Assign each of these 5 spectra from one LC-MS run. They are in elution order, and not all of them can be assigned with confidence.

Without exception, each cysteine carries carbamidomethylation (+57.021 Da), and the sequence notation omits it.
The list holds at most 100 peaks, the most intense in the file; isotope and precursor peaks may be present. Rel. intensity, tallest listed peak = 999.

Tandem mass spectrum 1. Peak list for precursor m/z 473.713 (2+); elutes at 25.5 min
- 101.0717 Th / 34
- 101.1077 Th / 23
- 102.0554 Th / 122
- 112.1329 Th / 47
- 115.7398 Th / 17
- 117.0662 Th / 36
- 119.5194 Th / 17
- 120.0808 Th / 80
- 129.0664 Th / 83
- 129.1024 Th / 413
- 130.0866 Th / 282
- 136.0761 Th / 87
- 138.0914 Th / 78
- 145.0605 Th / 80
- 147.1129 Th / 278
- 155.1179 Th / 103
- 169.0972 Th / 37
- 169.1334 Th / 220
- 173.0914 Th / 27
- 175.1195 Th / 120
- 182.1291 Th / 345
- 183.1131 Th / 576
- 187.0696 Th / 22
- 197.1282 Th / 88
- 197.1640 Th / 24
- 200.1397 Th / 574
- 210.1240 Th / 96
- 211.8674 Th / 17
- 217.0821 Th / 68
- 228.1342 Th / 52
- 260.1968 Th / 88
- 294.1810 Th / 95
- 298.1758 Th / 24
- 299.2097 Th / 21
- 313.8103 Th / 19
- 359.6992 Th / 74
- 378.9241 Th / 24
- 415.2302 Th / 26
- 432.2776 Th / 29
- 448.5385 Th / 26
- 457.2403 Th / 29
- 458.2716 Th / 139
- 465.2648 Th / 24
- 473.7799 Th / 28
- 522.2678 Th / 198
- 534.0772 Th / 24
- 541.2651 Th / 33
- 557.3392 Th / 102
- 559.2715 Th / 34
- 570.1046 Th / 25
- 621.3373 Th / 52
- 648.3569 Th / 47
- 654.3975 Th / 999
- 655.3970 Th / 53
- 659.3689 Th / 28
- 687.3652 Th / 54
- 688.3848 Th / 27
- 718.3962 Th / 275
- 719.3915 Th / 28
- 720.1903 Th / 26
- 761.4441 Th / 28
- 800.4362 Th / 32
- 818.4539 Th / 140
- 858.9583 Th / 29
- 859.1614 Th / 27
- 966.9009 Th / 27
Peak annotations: 129.10: y1-H2O; 130.09: y1-NH3; 147.11: y1; 102.06: immonium E; 294.18: y2; 136.08: immonium Y; 145.06: b2; 120.08: immonium F; 117.07: a2; 457.24: y3; 101.11: immonium K
Call: SGESEYFK, 40%
Precursor neutral mass: 945.411 Da
Likely co-fragmented peptide: KGLTDTALK (2+, m/z 473.78): 260.20: y2; 299.21: b3; 648.36: y6; 687.37: b7; 761.44: y7

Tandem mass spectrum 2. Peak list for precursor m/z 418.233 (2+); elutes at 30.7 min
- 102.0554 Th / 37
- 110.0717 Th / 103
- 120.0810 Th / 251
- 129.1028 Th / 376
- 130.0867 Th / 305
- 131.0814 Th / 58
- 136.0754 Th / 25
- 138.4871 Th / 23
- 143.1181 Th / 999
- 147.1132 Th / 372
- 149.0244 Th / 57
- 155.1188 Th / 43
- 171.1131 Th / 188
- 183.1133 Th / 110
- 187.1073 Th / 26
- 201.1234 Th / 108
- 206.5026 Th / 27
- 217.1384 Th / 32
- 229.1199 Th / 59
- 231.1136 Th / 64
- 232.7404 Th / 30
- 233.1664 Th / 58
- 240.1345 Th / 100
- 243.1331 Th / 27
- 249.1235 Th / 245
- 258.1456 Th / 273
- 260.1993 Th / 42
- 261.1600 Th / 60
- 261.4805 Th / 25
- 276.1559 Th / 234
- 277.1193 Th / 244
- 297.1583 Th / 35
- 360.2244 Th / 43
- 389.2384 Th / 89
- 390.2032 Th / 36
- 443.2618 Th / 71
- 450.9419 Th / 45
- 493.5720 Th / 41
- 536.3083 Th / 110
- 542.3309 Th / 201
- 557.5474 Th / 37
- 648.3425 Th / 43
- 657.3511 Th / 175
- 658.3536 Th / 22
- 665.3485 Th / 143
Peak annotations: 143.12: a2; 129.10: y1-H2O; 147.11: y1; 130.09: y1-NH3; 258.15: y2-H2O; 120.08: immonium F; 249.12: int EF-CO; 277.12: int EF; 276.16: y2; 171.11: b2; 665.35: y5; 536.31: y4; 389.24: y3; 261.16: int FL; 233.17: int FL-CO; 102.06: immonium E; 390.20: int EFL; 243.13: int LE
Call: IGEFLEK, 90%
Modifications: none
Theoretical neutral mass: 834.4487 Da
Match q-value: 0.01
Precursor neutral mass: 834.451 Da

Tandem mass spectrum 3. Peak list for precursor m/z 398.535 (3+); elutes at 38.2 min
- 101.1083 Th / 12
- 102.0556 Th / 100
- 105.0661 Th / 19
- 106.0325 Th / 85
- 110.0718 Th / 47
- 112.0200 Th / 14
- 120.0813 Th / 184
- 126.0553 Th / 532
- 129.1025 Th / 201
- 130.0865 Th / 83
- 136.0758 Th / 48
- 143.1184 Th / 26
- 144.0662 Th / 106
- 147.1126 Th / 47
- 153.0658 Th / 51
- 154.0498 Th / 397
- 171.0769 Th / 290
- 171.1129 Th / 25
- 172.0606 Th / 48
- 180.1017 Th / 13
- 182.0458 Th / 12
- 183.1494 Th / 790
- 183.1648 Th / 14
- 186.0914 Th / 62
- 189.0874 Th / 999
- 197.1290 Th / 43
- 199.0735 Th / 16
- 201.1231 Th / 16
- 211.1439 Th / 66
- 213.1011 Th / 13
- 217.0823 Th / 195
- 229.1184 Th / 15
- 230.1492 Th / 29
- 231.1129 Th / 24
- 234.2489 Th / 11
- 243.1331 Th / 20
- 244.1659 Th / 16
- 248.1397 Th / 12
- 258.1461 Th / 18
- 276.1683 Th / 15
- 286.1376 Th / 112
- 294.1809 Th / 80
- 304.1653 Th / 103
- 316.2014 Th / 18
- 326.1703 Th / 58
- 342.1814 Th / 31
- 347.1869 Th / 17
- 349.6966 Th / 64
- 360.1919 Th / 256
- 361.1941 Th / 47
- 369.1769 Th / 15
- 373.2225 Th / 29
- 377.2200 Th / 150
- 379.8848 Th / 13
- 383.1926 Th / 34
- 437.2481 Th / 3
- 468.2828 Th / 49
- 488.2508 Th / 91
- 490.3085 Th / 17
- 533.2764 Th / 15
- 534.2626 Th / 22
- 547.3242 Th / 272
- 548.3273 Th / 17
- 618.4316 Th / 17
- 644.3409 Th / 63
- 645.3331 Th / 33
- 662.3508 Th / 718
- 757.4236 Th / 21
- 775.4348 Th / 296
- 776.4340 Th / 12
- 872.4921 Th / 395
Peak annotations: none made
Call: not identified
Precursor neutral mass: 1192.583 Da

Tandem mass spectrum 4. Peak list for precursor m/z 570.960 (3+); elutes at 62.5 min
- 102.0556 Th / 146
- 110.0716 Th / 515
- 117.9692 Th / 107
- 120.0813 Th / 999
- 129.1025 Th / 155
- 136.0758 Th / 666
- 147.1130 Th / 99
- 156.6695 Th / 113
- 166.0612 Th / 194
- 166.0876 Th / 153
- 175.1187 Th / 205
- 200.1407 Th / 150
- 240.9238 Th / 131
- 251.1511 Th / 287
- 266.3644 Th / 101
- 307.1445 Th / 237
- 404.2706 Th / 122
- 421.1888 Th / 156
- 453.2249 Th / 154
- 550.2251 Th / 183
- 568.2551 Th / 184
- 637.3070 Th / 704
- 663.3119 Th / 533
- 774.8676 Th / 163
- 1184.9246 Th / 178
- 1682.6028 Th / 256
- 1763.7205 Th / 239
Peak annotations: 637.31: b5; 663.31: y5; 110.07: immonium H; 307.14: y2; 550.23: y4; 421.19: y3; 129.10: y1-H2O; 102.06: immonium E; 147.11: y1
Call: HAWLELANILENCK, 90%
Modifications: only the fixed ones
Theoretical neutral mass: 1709.8559 Da
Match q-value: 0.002
Precursor neutral mass: 1709.858 Da

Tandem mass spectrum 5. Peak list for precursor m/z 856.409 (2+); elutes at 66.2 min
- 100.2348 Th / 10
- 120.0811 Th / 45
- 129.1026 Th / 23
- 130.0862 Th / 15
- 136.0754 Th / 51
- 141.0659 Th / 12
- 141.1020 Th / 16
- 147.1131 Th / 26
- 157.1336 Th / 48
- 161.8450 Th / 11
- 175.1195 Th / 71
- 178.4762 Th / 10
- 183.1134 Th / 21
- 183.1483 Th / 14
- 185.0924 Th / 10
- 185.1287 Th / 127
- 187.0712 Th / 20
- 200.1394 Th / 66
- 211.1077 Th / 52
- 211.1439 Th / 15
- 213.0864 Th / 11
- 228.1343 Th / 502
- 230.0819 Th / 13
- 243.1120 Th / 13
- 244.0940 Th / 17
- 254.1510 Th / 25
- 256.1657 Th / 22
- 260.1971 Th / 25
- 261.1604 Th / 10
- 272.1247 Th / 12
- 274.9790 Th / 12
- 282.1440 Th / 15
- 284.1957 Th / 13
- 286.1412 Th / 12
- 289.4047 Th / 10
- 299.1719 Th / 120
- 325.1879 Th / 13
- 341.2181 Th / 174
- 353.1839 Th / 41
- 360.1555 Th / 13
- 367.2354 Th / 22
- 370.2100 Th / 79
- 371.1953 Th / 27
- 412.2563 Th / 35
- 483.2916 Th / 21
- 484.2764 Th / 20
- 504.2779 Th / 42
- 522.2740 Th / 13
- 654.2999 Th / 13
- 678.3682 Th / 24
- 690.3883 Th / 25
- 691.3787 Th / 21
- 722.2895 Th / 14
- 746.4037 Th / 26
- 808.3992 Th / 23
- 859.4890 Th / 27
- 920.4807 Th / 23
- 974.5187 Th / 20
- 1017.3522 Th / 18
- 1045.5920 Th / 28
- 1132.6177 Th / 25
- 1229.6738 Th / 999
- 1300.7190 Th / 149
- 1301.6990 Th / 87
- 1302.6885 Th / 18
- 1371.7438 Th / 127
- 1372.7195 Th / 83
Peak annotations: 120.08: immonium F; 147.11: y1; 260.20: y2; 678.37: y6; 129.10: y1-H2O; 187.07: b2; 244.09: b3; 130.09: y1-NH3; 522.27: y4
Call: ADGSENAFLEGVMMIK, 85%
Modifications: none
Theoretical neutral mass: 1710.7957 Da
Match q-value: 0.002
Precursor neutral mass: 1710.803 Da

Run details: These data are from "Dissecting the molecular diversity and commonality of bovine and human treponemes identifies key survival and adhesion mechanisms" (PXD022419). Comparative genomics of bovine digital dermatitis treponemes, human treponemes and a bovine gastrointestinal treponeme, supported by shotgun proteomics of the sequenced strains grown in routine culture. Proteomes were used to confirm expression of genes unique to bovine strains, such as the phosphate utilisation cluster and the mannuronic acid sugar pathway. The sample: organism: Treponema pedis; material: cell pellet. Digestion of the proteins employed trypsin. The data come from Q Exactive.